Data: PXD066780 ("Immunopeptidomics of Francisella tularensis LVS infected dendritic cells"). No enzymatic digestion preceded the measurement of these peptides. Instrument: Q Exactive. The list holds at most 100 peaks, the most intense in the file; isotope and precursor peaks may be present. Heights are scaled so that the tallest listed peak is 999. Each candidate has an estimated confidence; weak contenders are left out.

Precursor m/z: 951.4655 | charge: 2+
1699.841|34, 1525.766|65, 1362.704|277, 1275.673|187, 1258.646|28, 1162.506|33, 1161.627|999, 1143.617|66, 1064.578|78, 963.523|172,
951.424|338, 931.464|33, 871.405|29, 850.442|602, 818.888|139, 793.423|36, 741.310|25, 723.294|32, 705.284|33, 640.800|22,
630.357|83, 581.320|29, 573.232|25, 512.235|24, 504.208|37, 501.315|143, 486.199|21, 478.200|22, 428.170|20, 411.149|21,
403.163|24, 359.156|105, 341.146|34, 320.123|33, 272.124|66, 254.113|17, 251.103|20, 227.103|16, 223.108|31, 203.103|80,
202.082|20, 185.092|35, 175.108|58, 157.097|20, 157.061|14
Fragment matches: 501.315 is y4+, 630.357 is y5+, 793.423 is y6+, 850.442 is y7+, 963.523 is y8+, 1064.578 is y9+, 1161.627 is y10+, 581.320 is y10++, 1275.673 is y11+, 1362.704 is y12+, 1525.766 is y13+, 1699.841 is y15+, 203.103 is b2+, 741.310 is b7+, 1143.617 is y10-H2O+, 1258.646 is y11-NH3+, 185.092 is b2-H2O+, 272.124 is b3-H2O+, 359.156 is b4-H2O+, 723.294 is b7-H2O+, 175.108 is a2+, 202.082 is SN internal, 223.108 is SY-CO internal, 251.103 is SY internal
Rank 1: TTSSYSNPTIGYENRVL (0.99)
Formula: C82H128N22O30 | Calculated mass: 1900.9167 Da | Precursor mass error: -0.1 ppm | Cleavages seen: 11 of 16 | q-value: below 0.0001 | Neutral mass: 1900.916 Da